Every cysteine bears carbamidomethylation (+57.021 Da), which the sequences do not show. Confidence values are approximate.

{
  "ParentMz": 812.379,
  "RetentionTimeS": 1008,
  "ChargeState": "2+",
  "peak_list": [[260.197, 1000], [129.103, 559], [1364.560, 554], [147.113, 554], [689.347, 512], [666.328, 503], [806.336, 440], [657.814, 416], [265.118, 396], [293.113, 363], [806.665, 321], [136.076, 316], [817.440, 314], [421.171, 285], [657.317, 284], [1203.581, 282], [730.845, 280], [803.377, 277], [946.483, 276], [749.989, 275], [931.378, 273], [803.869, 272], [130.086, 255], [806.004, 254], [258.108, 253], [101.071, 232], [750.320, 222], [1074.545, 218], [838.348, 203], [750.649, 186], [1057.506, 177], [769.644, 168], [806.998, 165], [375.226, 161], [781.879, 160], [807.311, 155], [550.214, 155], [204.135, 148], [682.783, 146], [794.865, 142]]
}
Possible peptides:
  YEQEQEKGQEDLK	99%
Mods: none | Monoisotopic mass: 1622.7424 Da | Bond coverage: 10 of 12 | Source protein: Translation initiation factor IF-2, mitochondrial (MTIF2, P46199) | Species: Homo sapiens | Measured neutral mass: 1622.743 Da
Fragment matches:
* 101.071 = Q immonium
* 129.103 = y1-H2O
* 130.086 = y1-NH3
* 136.076 = Y immonium
* 147.113 = y1
* 258.108 = internal EQ
* 260.197 = y2
* 265.118 = a2
* 293.113 = b2
* 375.226 = y3
* 421.171 = b3
* 550.214 = b4
* 657.317 = y11-H2O++
* 657.814 = y11-NH3++
* 666.328 = y11++
* 682.783 = b11++
* 689.347 = y6
* 730.845 = y12++
* 803.377 = p-H2O++
* 803.869 = p-NH3++
* 807.311 = b6
* 817.440 = y7
* 946.483 = y8
* 1057.506 = y9-NH3
* 1074.545 = y9
* 1203.581 = y10
* 1364.560 = b11

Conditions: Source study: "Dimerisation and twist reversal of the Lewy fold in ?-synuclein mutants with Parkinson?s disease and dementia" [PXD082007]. Source species: Homo sapiens. Sample details: material: brain; extract: sarkosyl-insoluble fraction; method: label-free LC-MS/MS, Q Exactive Plus. For digestion, trypsin was used. Dissociation method: HCD.